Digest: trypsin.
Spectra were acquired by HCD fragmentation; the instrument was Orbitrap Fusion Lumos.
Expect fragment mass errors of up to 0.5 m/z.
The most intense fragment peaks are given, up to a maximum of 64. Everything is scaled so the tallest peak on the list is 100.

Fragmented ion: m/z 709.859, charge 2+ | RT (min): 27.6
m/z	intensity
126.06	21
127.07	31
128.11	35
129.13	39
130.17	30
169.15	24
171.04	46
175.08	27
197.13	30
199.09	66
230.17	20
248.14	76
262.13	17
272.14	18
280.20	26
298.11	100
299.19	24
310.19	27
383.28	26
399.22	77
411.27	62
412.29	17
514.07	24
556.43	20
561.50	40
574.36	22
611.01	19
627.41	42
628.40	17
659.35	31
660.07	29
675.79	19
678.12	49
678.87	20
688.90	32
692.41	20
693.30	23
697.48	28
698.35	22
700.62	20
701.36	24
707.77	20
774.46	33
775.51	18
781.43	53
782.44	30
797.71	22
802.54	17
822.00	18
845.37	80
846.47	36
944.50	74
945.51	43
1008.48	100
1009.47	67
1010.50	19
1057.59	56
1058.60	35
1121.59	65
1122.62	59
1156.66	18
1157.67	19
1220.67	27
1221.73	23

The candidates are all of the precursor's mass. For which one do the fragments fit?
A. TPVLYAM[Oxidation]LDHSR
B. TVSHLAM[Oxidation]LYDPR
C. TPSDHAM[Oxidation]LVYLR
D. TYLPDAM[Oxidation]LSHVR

A, which is TPVLYAM[Oxidation]LDHSR. The b and y ion matches total 18 for A, 4 for B, 5 for C and 6 for D.

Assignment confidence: firm
Fragment matches:
  175.08 y1
  262.13 y2
  399.22 y3
  627.41 y5
  774.46 y6
  845.37 y7
  1008.48 y8
  1121.59 y9
  561.50 y9^2+
  1220.67 y10
  611.01 y10^2+
  659.35 y11^2+
  199.09 b2
  298.11 b3
  411.27 b4
  574.36 b5
  1157.67 b10
  280.20 b3-H2O
  556.43 b5-H2O
  171.04 a2
  383.28 a4
  412.29 b4 M+1
  628.40 y5 M+1
  775.51 y6 M+1
  846.47 y7 M+1
  1009.47 y8 M+1
  1221.73 y10 M+1